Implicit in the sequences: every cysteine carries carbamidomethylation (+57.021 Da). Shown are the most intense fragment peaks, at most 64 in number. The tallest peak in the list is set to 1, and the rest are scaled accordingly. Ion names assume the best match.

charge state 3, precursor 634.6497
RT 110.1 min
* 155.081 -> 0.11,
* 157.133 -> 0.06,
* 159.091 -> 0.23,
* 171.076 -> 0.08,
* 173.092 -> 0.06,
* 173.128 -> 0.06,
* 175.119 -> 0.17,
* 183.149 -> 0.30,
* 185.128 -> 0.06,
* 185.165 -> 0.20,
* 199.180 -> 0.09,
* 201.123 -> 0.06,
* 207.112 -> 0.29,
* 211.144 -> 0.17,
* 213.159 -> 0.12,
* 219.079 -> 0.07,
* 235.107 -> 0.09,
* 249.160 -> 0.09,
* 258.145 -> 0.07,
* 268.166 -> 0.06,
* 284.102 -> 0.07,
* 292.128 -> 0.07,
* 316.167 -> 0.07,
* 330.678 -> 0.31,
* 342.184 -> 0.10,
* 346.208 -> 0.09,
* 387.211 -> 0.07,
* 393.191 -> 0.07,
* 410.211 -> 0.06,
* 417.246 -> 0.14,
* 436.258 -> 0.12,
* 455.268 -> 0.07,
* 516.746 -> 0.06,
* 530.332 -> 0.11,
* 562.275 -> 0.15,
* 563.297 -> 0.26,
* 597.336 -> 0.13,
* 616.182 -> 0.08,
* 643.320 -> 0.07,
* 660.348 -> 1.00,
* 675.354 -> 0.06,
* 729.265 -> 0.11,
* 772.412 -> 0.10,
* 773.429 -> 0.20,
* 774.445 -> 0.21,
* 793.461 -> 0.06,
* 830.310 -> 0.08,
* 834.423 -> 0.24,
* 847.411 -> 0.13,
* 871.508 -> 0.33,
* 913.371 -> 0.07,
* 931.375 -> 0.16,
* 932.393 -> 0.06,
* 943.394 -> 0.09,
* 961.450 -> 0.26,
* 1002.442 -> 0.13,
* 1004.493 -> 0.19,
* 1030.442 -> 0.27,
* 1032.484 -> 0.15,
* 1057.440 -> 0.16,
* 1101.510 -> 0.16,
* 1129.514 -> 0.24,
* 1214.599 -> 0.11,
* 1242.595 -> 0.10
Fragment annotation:
| m/z | ion |
|---|---|
| 660.35 | y6 |
| 330.68 | y6++ |
| 207.11 | a2 |
| 1030.44 | b11 |
| 563.30 | y5 |
| 1129.51 | b12 |
| 834.42 | y17++ |
| 773.43 | y7 |
| 175.12 | y1 |
| 931.38 | b10 |
| 1101.51 | a12 |
| 1002.44 | a11 |
| 1214.60 | a13 |
| 1242.60 | b13 |
| 235.11 | b2 |
| 258.15 | internal ASV |
| 643.32 | y6-NH3 |
| 913.37 | b10-H2O |
| 393.19 | y3 |
| 292.13 | b3 |
| 268.17 | internal LPG |
Suggested sequence: SFGASVSGDTVVLPGIMSR with a sodium ion in place of a proton (+21.982 Da) (unlocalised)
Reliability: highly likely, 90%
Source protein: inorganic diphosphatase (ppaC, Q5LNQ6); Observed mass: 1900.927 Da

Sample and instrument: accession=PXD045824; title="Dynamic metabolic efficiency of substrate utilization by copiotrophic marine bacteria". The study's record names Alteromonas macleodii and Ruegeria pomeroyi DSS-3. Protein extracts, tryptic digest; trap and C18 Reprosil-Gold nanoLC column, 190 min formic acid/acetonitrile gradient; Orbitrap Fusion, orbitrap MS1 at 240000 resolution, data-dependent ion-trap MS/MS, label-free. The sample: strain: DSS-3; material: cells; medium: acetate. Proteolysis: trypsin. Instrument of acquisition: Orbitrap Fusion.